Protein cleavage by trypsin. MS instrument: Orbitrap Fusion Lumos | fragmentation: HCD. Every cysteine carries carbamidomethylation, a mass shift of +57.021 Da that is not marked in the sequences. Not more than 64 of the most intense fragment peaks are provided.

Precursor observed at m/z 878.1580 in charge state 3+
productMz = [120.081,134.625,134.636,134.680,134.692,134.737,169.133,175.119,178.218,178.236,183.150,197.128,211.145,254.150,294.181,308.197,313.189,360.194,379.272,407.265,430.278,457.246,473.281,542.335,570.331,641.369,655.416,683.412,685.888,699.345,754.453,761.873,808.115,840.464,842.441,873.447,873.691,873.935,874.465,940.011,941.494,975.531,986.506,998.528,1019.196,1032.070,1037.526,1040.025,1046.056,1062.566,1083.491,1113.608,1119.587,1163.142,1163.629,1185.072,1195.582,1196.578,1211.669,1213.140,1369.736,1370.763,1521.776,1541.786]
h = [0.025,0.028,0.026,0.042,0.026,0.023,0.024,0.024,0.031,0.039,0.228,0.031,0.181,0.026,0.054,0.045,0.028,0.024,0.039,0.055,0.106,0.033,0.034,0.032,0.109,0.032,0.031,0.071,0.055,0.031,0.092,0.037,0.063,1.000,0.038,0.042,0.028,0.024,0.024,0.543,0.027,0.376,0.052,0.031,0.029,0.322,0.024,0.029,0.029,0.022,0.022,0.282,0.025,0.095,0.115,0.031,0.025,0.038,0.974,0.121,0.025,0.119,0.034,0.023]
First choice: LPPVYLAPVNTIGAIDREPADAAIR - good
PTMs: none
Formula: C119H194N32O35
Backbone bonds with an ion: 11 of 24
Order not fixed by the main ion series: P8-D16, E18-D21, A22-I24
Assignments: int(PV-CO) at 169.133, y1 at 175.119, a2 at 183.150, int(PV) at 197.128, b2 at 211.145, int(PPV) at 294.181, b3 at 308.197, int(PVY) at 360.194, a4 at 379.272, b4 at 407.265, y4 at 430.278, int(PPVY) at 457.246, int(PVYL) at 473.281, a5 at 542.335, b5 at 570.331, int(PPVYLA) at 641.369, a6 at 655.416, b6 at 683.412, b7 at 754.453, y23^3+ at 808.115, y24^3+ at 840.464, y8 at 842.441, y18^2+ at 940.011, y19^2+ at 975.531, y9 at 998.528, y20^2+ at 1032.070, y21^2+ at 1113.608, y22^2+ at 1163.142, y23^2+ at 1211.669